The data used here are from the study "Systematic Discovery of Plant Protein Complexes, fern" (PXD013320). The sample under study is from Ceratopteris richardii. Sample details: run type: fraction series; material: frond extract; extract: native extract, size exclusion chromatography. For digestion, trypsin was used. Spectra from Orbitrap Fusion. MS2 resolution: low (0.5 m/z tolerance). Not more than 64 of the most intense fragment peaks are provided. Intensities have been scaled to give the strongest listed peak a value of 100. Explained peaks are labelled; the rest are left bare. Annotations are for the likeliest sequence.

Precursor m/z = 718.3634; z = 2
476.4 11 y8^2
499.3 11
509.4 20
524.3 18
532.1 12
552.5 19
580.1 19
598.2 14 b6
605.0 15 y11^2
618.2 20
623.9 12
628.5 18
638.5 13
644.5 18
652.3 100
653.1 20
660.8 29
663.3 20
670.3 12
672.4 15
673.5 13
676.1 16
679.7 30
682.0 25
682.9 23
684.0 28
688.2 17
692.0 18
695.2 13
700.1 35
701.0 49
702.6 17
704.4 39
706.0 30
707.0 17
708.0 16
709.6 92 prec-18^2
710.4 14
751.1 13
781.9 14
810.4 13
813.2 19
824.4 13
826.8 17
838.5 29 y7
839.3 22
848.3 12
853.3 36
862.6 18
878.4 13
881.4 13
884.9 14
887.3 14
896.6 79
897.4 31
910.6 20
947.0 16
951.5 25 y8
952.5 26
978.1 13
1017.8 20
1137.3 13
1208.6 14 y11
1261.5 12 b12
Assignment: NLAGEIGVEYQSR
Confidence: very high
PTMs: none
Molecular formula: C61H98N18O22
Theoretical neutral mass: 1434.7103 Da
Mass error: +1.4 ppm
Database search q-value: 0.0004
Protein match: RPN1 N-terminal domain-containing protein (KP509_33G015600, A0A8T2QNJ7)
Location: 154-166
Measured neutral mass: 1434.712 Da
Stretches of unproven order: N1-L2, A3-E5, G7-S12